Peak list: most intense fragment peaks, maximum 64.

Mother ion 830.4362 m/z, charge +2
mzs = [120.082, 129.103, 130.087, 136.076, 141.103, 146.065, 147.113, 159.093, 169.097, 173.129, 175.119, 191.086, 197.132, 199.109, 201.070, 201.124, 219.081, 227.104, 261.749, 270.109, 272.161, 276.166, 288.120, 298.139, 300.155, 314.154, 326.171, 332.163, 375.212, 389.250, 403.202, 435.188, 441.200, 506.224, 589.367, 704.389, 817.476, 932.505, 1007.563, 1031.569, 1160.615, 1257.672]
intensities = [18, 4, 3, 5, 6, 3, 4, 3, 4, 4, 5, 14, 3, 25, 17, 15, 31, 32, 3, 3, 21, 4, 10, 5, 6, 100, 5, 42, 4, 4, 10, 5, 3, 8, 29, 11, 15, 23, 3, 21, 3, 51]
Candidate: MSLAPEVDLDSLITR [0.99]
Modifications: none; Calculated monoisotopic mass: 1658.8549 Da; Precursor error: +1.8 ppm; Share of listed intensity explained: 85%; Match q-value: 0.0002; Protein: 26S proteasome regulatory subunit 6B homolog (SMACR_03700, A0A8S9A389)
Fragment ions:
175.119	y1
276.166	y2
389.250	y3
589.367	y5
704.389	y6
817.476	y7
932.505	y8
1031.569	y9
1160.615	y10
1257.672	y11
219.081	b2
332.163	b3
403.202	b4
201.070	b2-H2O
314.154	b3-H2O
191.086	a2
141.103	int. AP-CO
169.097	int. AP
173.129	int. SL-CO
199.109	int. PE-CO
201.124	int. SL
227.104	int. PE
272.161	int. SLA
298.139	int. APE
326.171	int. PEV
441.200	int. PEVD

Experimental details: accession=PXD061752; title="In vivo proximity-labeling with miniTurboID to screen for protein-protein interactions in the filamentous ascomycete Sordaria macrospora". Sample: Sordaria macrospora. Sample details: material: mycelium, biotin affinity-enriched proteins; medium: Biomalt maize medium. Proteins were subjected to digestion with trypsin. Instrument used: Q Exactive HF. Fragments with a clear isotope pattern were recalculated as singly charged ions.